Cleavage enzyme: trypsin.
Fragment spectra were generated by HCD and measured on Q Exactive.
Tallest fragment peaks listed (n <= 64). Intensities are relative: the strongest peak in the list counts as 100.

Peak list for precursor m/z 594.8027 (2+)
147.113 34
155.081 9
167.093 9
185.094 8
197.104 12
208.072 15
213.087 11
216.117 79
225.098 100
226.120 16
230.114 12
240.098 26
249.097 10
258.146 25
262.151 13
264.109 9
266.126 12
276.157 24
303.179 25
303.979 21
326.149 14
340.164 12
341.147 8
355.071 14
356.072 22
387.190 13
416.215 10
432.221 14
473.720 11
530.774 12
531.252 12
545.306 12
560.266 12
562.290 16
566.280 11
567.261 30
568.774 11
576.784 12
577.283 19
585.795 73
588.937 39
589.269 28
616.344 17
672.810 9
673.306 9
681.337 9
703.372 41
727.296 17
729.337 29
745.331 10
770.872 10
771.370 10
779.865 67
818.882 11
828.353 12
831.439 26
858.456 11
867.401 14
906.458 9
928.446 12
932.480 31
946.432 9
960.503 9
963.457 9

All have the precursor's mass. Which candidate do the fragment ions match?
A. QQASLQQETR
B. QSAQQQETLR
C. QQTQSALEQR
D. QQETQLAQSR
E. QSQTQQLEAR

Which one? C, QQTQSALEQR. Counting the matched b and y ions gives 2 for A, 1 for B, 9 for C, 3 for D and 2 for E.

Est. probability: 0.99
Marked peaks:
y2 303.179
y3 432.221
y4 545.306
y5 616.344
y6 703.372
y7 831.439
y7^2 416.215
y8 932.480
y9^2 530.774
b2-NH3 240.098
b3-H2O 340.164
b3-NH3 341.147
prec-H2O^2 585.795